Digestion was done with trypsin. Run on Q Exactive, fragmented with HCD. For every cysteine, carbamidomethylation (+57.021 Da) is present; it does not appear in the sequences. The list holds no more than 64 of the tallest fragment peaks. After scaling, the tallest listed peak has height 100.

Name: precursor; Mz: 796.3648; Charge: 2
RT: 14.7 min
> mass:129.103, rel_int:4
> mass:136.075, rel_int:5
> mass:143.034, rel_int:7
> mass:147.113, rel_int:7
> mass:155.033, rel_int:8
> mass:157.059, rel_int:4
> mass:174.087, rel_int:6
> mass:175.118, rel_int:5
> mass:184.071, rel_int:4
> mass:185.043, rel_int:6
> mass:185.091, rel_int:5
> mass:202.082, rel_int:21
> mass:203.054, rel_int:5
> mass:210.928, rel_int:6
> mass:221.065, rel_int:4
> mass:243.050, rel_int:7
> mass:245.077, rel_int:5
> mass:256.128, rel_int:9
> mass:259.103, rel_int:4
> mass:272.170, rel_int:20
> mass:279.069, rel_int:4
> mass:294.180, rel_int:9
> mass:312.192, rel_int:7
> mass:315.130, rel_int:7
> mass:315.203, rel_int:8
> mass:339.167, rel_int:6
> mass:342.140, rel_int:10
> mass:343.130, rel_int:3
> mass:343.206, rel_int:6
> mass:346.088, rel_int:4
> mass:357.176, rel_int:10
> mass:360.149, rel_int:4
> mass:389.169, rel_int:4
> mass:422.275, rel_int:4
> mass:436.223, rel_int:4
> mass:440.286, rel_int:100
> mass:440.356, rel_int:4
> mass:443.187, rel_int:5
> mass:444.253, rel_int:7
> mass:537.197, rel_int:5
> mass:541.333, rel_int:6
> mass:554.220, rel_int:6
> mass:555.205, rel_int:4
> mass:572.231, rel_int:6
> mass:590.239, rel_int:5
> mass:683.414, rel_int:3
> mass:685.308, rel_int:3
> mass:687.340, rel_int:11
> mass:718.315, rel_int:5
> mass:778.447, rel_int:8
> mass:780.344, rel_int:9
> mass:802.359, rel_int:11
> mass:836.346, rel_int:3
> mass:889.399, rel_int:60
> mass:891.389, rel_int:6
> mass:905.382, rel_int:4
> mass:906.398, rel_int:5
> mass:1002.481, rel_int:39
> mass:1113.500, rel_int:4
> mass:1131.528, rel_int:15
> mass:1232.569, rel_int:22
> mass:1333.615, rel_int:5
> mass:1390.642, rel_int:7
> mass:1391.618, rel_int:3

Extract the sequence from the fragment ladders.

For the precursor at m/z 796.3648 in charge state 2+, the neutral mass is 1590.715 Da.

y ladder (C-terminus first), start = water + proton (19.018):
y1 175.118: +156.100 = R
y2 272.170: +97.052 = P
y3 343.206: +71.036 = A
y4 444.253: +101.047 = T
y6 687.340: +243.087 = maybe D + Q, or E + N, or G + W; order not shown
y7 802.359: +115.019 = D
y8 889.399: +87.040 = S
y9 1002.481: +113.082 = L/I
y10 1131.528: +129.047 = E
y11 1232.569: +101.041 = T
y12 1333.615: +101.046 = T
y13 1390.642: +57.027 = G
How far from the last y ion to MH+? 201.08 = maybe N + S; order not shown

b-ion series, N-terminus onward, starting at 1.007 (a proton):
b2 202.082: +201.075 = maybe N + S; order not shown
b3 259.103: +57.021 = G
b4 360.149: +101.046 = T
b6 590.239: +230.090 = maybe E + T, or M + V; order not shown
b? 905.382: +315.143 = residues not identified by this step

Result: (201.075 Da)GTTELSD(243.087 Da)TAPR, incomplete where a mass is shown. Any L could be I.

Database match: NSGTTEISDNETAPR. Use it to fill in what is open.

201.075 Da is NS, whose residues add up to 201.075.
243.087 Da is NE, whose residues add up to 243.086.
Its calculated mass is 1590.712 Da, and the precursor gives 1590.715.

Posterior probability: 99%
Interpreted peaks: 174.087 = a2 | 175.118 = y1 | 184.071 = b2-H2O | 202.082 = b2 | 259.103 = b3 | 272.170 = y2 | 342.140 = b4-H2O | 343.206 = y3 | 360.149 = b4 | 443.187 = b5-H2O | 444.253 = y4 | 572.231 = b6-H2O | 590.239 = b6 | 685.308 = b7-H2O | 687.340 = y6 | 802.359 = y7 | 889.399 = y8 | 905.382 = b9 | 1002.481 = y9 | 1113.500 = y10-H2O | 1131.528 = y10 | 1232.569 = y11 | 1333.615 = y12 | 1390.642 = y13